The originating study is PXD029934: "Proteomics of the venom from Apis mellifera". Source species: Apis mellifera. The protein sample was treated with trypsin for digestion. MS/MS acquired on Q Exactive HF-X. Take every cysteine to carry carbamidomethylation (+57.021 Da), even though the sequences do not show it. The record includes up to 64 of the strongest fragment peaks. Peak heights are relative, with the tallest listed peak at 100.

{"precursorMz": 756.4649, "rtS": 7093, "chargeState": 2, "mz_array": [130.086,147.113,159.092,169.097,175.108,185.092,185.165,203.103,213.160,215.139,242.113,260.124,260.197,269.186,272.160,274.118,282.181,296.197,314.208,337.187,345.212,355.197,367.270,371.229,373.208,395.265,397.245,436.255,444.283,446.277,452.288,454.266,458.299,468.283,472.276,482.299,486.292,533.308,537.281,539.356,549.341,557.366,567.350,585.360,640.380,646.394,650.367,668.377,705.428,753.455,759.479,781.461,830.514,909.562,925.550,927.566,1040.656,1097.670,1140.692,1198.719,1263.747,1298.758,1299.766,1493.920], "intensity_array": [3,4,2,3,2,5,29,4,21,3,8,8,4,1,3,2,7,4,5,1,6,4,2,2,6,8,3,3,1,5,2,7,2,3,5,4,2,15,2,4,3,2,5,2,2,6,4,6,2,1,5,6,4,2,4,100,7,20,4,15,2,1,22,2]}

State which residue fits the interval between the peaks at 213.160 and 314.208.
The gap amounts to 101.048; the matching residue is threonine (T) at residue mass 101.048.

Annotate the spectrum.
  147.113 y1
  260.197 y2
  446.277 y3
  533.308 y4
  646.394 y5
  759.479 y6
  830.514 y7
  927.566 y8
  1040.656 y9
  1097.670 y10
  549.341 y10 2+
  1198.719 y11
  1299.766 y12
  213.160 b2
  314.208 b3
  472.276 b5
  585.360 b6
  753.455 b8
  130.086 y1-NH3
  909.562 y8-H2O
  296.197 b3-H2O
  397.245 b4-H2O
  454.266 b5-H2O
  567.350 b6-H2O
  185.165 a2
  444.283 a5
  557.366 a6
  169.097 internal PA
  175.108 internal TT-CO
  185.092 internal TT-H2O
  203.103 internal TT
  215.139 internal LT
  242.113 internal TTG-H2O
  260.124 internal TTG
  272.160 internal TGL
  274.118 internal SW
  282.181 internal LPA
  373.208 internal LTTG
  395.265 internal LPAL
  482.299 internal PALIS
  668.377 internal PALISW
  159.092 immonium W

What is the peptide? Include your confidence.
VLTTGLPALISWIK (confident, 99%)

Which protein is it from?
Melittin (MELT, P01501), residues 51 to 64.

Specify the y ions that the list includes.
y1, y2, y3, y4, y5, y6, y7, y8, y9, y10, y11 and y12.